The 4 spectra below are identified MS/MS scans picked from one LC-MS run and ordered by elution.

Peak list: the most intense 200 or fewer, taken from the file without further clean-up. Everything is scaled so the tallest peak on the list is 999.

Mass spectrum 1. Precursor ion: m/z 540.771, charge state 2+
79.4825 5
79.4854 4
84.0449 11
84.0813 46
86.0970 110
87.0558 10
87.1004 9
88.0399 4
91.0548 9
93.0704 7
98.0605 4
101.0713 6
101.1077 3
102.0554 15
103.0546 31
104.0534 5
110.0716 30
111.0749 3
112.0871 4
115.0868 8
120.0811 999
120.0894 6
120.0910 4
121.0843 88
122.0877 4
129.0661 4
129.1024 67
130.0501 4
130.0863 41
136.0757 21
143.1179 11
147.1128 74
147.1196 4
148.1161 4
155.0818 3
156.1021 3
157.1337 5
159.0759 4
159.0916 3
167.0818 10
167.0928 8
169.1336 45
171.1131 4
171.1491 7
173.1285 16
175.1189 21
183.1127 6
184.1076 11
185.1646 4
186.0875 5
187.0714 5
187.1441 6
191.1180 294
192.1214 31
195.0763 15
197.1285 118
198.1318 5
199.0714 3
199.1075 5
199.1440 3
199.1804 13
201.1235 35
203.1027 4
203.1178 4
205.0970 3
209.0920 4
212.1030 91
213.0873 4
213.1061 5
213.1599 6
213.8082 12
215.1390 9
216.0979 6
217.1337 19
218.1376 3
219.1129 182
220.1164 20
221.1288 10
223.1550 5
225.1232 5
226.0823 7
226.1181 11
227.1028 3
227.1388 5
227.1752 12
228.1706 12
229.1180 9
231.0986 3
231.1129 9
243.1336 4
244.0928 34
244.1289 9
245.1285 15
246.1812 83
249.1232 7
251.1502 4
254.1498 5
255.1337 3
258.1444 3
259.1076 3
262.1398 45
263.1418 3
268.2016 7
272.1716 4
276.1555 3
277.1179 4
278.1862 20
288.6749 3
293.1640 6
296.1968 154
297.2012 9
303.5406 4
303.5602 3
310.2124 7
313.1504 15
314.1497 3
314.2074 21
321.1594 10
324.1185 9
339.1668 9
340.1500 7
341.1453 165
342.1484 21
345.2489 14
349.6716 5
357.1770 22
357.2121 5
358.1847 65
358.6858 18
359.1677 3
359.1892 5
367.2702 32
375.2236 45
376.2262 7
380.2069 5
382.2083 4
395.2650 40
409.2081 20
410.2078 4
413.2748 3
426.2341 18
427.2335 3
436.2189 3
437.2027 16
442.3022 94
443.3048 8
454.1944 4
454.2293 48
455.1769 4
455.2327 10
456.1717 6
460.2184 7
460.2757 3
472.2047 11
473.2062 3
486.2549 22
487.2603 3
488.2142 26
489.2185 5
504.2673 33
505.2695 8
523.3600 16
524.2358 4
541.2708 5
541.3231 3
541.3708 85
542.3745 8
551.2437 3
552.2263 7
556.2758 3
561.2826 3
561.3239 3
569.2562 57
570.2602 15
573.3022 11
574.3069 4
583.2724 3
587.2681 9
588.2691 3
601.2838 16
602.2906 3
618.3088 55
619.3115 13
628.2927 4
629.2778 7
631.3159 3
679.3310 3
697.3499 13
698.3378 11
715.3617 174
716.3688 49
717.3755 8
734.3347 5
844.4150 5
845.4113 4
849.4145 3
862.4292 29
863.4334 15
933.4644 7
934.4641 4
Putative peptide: FAFPNELDK
Conf.: confident
PTMs: none | Residues the ladder does not order: none
Fragment matches:
imm(F) 120.08
a2 191.12
b2 219.11
y6 715.36
internal PNE 341.15
imm(L/I) 86.10
internal PN 212.10
imm(F) M+1 121.08
y1 147.11
y1-H2O 129.10
y6 2+ 358.18
internal PNELD 569.26
y5 618.31
y6 M+1 716.37
internal PNEL 454.23
imm(K-NH3) 84.08
y2 262.14
y3 375.22
y1-NH3 130.09
internal LD-CO 201.12
internal NE 244.09
y4 504.27
a2 M+1 192.12
y7 862.43
internal FPNE 488.21
internal NEL 357.18
y4-H2O 486.25
internal PNE M+1 342.15
b2 M+1 220.12
internal FP-CO 217.13
y6 2+ M+1 358.69
y5-NH3 601.28
imm(E) 102.06
internal PNELD M+1 570.26
internal FP 245.13
y7 M+1 863.43
y5 M+1 619.31
y6-H2O 697.35
imm(E-H2O) 84.04
internal NELD 472.20
internal PN-CO 184.11
y6-NH3 698.34
imm(N) 87.06
internal PNEL M+1 455.23
internal LD 229.12
internal NEL-H2O 339.17
internal EL-CO 215.14
y2-H2O 244.13
imm(L/I) M+1 87.10
y4 M+1 505.27
y6 M+2 717.38
y8 933.46
internal NE-H2O 226.08
y3 M+1 376.23
internal NE-CO 216.10
y7-H2O 844.42
y6 2+ M+2 359.19
internal FPNE M+1 489.22
y6-NH3 2+ 349.67
internal PN M+1 213.11
internal EL-H2O 225.12
y3-H2O 357.21
internal EL 243.13
imm(D) 88.04
imm(F) M+2 122.09
y7-H2O M+1 845.41
y1 M+1 148.12
y8 M+1 934.46
internal NELD M+1 473.21
imm(K) 101.11
y4-H2O M+1 487.26
y5-NH3 M+1 602.29
internal FP-CO M+1 218.14
y2 M+1 263.14

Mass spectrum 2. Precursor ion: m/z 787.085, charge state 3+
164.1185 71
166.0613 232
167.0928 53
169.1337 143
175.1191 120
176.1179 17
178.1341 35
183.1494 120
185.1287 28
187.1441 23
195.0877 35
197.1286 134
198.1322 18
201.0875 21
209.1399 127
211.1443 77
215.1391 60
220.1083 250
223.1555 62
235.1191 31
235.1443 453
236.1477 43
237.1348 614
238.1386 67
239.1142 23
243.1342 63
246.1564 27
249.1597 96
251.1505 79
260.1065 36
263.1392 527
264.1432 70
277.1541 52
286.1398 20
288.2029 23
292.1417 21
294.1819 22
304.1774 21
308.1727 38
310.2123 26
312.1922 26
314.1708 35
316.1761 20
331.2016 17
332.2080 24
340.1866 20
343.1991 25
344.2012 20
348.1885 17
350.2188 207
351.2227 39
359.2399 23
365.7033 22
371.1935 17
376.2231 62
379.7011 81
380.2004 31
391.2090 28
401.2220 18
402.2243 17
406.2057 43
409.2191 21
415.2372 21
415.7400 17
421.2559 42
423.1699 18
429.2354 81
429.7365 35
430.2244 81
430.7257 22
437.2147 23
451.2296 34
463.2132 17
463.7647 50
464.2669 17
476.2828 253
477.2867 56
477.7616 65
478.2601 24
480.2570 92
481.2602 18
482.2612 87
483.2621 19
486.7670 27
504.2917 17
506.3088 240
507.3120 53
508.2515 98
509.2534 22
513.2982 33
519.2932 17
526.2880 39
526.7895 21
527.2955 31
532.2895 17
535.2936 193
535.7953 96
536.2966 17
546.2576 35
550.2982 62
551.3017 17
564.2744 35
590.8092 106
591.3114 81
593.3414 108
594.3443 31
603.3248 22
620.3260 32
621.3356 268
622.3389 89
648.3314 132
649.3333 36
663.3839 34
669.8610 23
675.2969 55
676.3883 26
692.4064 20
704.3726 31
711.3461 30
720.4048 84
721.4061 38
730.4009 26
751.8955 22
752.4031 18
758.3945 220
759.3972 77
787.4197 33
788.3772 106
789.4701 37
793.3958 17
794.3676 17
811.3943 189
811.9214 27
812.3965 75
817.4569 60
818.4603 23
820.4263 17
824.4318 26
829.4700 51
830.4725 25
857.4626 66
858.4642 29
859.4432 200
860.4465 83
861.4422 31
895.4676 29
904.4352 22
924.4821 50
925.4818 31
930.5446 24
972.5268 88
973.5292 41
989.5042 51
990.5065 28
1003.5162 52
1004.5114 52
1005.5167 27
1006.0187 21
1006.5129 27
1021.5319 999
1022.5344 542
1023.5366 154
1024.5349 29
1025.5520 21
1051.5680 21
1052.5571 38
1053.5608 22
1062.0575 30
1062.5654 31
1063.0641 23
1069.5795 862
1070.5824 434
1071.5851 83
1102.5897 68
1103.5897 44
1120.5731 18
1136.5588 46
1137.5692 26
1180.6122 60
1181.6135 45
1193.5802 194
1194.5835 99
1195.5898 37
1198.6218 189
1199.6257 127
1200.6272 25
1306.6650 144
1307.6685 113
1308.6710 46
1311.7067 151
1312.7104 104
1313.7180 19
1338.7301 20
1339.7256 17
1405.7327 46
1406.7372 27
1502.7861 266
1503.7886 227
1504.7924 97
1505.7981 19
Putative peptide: VHLAEIGHPVIGDPLYGDSTLR
Conf.: confident
PTMs: none | Residues the ladder does not order: V1-H2, G17-D18, S19-T20
Fragment matches:
y9 1021.53
b2 237.13
y9 M+1 1022.53
y14 1502.79
y4 476.28
y14 M+1 1503.79
b3 350.22
y11 1193.58
y7 811.39
y9 M+2 1023.54
y12 1306.67
y6 648.33
a2 209.14
y1 175.12
y12 M+1 1307.67
y11 M+1 1194.58
y14 M+2 1504.79
internal PVIGD 482.26
b7 720.40
b8 2+ 429.24
y7 M+1 812.40
b2 M+1 238.14
b8 857.46
b9 2+ 477.76
b5 550.30
y4 M+1 477.29
y9-H2O 1003.52
y9-H2O M+1 1004.51
a8 829.47
y8 924.48
y13 1405.73
y10 1136.56
y12 M+2 1308.67
y7 2+ 406.21
b4 421.26
b3 M+1 351.22
b7 M+1 721.41
internal IGH 308.17
y11 M+2 1195.59
y6 M+1 649.33
internal PLYGD 546.26
internal LAE 314.17
b8 2+ M+1 429.74
b6 663.38
internal HLAE 451.23
y8 M+1 925.48
y20 2+ M+1 1062.57
y20 2+ 1062.06
b8 M+1 858.46
y9 M+3 1024.53
internal GHPV 391.21
y13 M+1 1406.74
y9-H2O M+2 1005.52
y9-H2O M+3 1006.51
internal PVI 310.21
y10 M+1 1137.57
a8 M+1 830.47
b3-H2O 332.21
b9 2+ M+1 478.26
b13 2+ 669.86
y20 2+ M+2 1063.06
y2 288.20
internal EIGH 437.21
y14 2+ 751.90
internal GHP 292.14
internal IGD 286.14
a7 692.41
y14 M+3 1505.80
internal PVIGD M+1 483.26
y14 2+ M+1 752.40
b5 M+1 551.30
internal AEIG 371.19
b5-H2O 532.29
y15 2+ 820.43
y7-NH3 794.37
Looks chimeric with: VYIEPLTHDFIAR (2+), giving y2 246.16, b2 263.14, y3 359.24, b3 376.22, y4 506.31, y5 621.34, y6 758.39, y7 859.44, y8 972.53, y9 1069.58, y10 1198.62, y11 1311.71

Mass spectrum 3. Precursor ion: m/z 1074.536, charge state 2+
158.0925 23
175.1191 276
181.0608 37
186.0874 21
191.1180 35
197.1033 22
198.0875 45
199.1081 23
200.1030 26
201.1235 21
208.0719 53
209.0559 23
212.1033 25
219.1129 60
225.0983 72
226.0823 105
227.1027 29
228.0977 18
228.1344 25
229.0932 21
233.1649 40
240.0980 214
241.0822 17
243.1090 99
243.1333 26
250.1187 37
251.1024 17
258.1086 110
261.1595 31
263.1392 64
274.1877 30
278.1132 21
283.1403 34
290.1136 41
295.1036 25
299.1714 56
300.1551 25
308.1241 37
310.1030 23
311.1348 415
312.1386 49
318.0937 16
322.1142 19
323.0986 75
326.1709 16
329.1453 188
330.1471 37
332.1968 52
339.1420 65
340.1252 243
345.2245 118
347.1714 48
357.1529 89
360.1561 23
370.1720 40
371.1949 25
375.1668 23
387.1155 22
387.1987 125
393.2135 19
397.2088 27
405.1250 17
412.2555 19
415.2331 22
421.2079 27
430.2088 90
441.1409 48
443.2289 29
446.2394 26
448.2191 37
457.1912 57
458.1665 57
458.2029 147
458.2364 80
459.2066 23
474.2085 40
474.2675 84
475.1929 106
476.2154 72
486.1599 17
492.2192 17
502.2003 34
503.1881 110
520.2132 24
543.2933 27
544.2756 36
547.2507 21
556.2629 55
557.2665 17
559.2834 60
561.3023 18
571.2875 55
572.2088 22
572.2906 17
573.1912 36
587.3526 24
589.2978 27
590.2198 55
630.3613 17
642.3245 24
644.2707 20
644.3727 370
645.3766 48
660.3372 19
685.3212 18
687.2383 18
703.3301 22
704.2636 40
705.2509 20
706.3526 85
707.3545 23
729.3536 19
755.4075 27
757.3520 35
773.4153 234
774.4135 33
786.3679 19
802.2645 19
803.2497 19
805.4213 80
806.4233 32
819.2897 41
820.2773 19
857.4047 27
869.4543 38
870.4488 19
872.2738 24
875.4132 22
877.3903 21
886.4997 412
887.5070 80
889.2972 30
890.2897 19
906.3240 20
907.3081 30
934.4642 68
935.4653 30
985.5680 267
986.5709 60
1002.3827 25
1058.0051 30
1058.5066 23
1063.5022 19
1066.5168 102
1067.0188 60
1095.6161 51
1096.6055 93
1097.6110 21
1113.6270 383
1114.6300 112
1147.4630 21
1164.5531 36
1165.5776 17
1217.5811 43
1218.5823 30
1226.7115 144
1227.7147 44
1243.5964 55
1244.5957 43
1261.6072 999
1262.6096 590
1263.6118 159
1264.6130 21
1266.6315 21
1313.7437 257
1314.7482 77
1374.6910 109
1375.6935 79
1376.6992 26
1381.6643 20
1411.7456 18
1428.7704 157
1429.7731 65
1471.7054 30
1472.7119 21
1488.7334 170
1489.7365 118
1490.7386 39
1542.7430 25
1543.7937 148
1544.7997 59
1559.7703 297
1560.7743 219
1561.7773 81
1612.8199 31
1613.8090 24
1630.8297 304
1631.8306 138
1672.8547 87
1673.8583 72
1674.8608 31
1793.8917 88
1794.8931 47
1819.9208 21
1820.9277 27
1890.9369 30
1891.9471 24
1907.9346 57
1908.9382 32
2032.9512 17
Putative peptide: EQAFIANIPTEEVFTAPDR
Conf.: confident
PTMs: none | Residues the ladder does not order: E1-Q2, P17-D18
Fragment matches:
y11 1261.61
y11 M+1 1262.61
b3-H2O 311.13
y14 1559.77
y1 175.12
y14 M+1 1560.77
b2-H2O 240.10
b3 329.15
y13 1488.73
y11 M+2 1263.61
b4-H2O 458.20
y3 387.20
y13 M+1 1489.74
b2 258.11
y12 1374.69
y15 1672.85
y6 706.35
y14 M+2 1561.78
y7 805.42
y4 458.24
y12 M+1 1375.69
y15 M+1 1673.86
b4 476.22
y8 934.46
y5 559.28
internal PTEE 457.19
internal IAN 299.17
internal PTEEV 556.26
y11-H2O 1243.60
b5-H2O 571.29
internal AFI 332.20
b3-H2O M+1 312.14
internal QAF 347.17
y11-H2O M+1 1244.60
y3-NH3 370.17
y13 M+2 1490.74
b8-H2O 869.45
b3 M+1 330.15
a4 448.22
y10 1164.55
b7-NH3 757.35
y7 M+1 806.42
y15 M+2 1674.86
y13-NH3 1471.71
y8 M+1 935.47
b5 589.30
y16 M+1 1820.93
y12 M+2 1376.70
internal FIAN 446.24
y14-NH3 1542.74
b6-H2O 642.32
internal TEEV 459.21
y1-NH3 158.09
y6 M+1 707.35
internal PTEEVF 703.33
y13-NH3 M+1 1472.71
y11 M+3 1264.61
y16 1819.92
internal IANI 412.26
y9 1063.50
b6 660.34
a5 561.30
b5-H2O M+1 572.29
b2-NH3 241.08
internal PTEEV M+1 557.27
Looks chimeric with: QNNYSDDSIQVLEGLEAVR (2+), giving b2 243.11, y2 274.19, y3 345.22, b3 357.15, y4 474.27, b4 520.21, y5 587.35, y6 644.37, y7 773.42, y8 886.50, y9 985.57, y10 1113.63, y11 1226.71, y12 1313.74, y13 1428.77, y14 1543.79, y15 1630.83, y16 1793.89, y17 1907.93

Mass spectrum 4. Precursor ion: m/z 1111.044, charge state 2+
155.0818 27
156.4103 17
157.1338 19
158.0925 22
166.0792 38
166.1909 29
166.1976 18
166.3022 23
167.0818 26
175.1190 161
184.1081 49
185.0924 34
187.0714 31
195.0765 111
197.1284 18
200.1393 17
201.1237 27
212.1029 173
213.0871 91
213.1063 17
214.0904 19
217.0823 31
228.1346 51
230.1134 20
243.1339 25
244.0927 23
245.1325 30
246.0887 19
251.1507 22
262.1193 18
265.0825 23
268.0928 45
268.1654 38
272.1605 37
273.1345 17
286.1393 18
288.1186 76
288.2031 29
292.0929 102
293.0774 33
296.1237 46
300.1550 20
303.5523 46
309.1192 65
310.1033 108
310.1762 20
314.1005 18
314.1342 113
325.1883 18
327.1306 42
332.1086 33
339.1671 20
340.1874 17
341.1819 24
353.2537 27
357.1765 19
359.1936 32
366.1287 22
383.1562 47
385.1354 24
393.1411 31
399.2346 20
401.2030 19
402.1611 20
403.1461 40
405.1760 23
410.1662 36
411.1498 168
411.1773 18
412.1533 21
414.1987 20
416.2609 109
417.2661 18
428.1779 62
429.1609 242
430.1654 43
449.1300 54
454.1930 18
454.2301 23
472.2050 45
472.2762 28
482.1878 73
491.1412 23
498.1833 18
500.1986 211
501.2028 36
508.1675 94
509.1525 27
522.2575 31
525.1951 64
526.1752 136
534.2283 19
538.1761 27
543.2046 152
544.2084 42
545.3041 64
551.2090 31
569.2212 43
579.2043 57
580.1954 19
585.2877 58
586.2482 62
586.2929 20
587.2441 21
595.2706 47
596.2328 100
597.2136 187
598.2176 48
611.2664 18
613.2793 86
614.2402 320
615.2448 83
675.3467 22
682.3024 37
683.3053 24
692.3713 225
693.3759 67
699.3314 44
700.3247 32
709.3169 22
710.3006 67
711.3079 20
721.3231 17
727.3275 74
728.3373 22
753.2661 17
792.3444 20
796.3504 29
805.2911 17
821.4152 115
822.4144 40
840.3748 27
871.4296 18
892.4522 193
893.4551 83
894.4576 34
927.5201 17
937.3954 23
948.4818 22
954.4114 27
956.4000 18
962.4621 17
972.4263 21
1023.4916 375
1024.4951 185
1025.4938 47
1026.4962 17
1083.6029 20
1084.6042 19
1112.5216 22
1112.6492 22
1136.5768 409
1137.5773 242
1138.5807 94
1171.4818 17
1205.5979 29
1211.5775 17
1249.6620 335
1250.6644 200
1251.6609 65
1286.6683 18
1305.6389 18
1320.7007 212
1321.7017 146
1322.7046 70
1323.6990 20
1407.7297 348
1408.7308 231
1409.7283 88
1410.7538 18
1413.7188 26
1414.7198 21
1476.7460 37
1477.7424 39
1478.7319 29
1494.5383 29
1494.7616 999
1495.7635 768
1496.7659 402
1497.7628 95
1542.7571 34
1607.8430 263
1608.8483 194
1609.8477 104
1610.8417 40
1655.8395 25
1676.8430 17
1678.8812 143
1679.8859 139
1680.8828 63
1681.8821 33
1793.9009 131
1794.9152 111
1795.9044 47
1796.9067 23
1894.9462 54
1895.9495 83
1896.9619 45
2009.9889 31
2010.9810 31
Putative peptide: NPDTDAISSAIIMAEFEQLR
Conf.: confident
PTMs: none | Residues the ladder does not order: N1-P2
Fragment matches:
y13 1494.76
y13 M+1 1495.76
y9 1136.58
y13 M+2 1496.77
y8 1023.49
y12 1407.73
y10 1249.66
b6 614.24
y14 1607.84
internal PDTD 429.16
y9 M+1 1137.58
y12 M+1 1408.73
y5 692.37
y11 1320.70
internal PDTDA 500.20
y10 M+1 1250.66
y14 M+1 1608.85
y7 892.45
b6-NH3 597.21
y8 M+1 1024.50
b2 212.10
b4-NH3 411.15
y1 175.12
b5 543.20
y11 M+1 1321.70
y15 1678.88
y15 M+1 1679.89
b5-NH3 526.18
y16 1793.90
y6 821.42
internal PDT 314.13
b2-NH3 195.08
y16 M+1 1794.92
y3 416.26
b3-NH3 310.10
y14 M+2 1609.85
b6-H2O 596.23
y13 M+3 1497.76
y9 M+2 1138.58
internal PD 213.09
y12 M+2 1409.73
internal PDTDAI 613.28
y7 M+1 893.46
b6 M+1 615.24
y17 M+1 1895.95
internal TDA 288.12
b7 727.33
y11 M+2 1322.70
y5 M+1 693.38
b7-NH3 710.30
b3-H2O 309.12
y10 M+2 1251.66
b5-H2O 525.20
y4 545.30
y15 M+2 1680.88
a6 586.25
b4 428.18
y17 1894.95
a2 184.11
b6-NH3 M+1 598.22
y16 M+2 1795.90
y8 M+2 1025.49
internal PDT-H2O 296.12
y17 M+2 1896.96
a7 699.33
internal PDTD M+1 430.17
b3 327.13
b5 M+1 544.21
y6 M+1 822.41
internal DTDA 403.15
y14 M+3 1610.84
y13-NH3 1477.74
internal AIS 272.16
y13-H2O 1476.75
b4-H2O 410.17
internal PDTDA M+1 501.20
y7 M+2 894.46
internal PD-CO 185.09
y15 M+3 1681.88
internal DTD 332.11
internal AISS 359.19
internal DT 217.08
y18 M+1 2010.98
internal DA 187.07
y18 2009.99
internal IM 245.13
y2 288.20
b8-H2O 796.35
b10-H2O 954.41
internal IS 201.12
y16 M+3 1796.91
internal FEQ 405.18
y5-NH3 675.35
y1-NH3 158.09
b7-H2O 709.32
b7 M+1 728.34
b4-NH3 M+1 412.15
b10 972.43
y11 M+3 1323.70
internal DAI 300.16
y3-NH3 399.23
b7-NH3 M+1 711.31
internal PD M+1 214.09
internal TDAI 401.20
y3 M+1 417.27
internal DTD-H2O 314.10
y8 M+3 1026.50
b2 M+1 213.11

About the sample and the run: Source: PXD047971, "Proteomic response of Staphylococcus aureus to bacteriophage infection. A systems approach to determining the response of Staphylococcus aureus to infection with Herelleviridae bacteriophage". Sample: Staphylococcus aureus. Proteins were digested with trypsin. Instrument for these spectra: Q Exactive HF.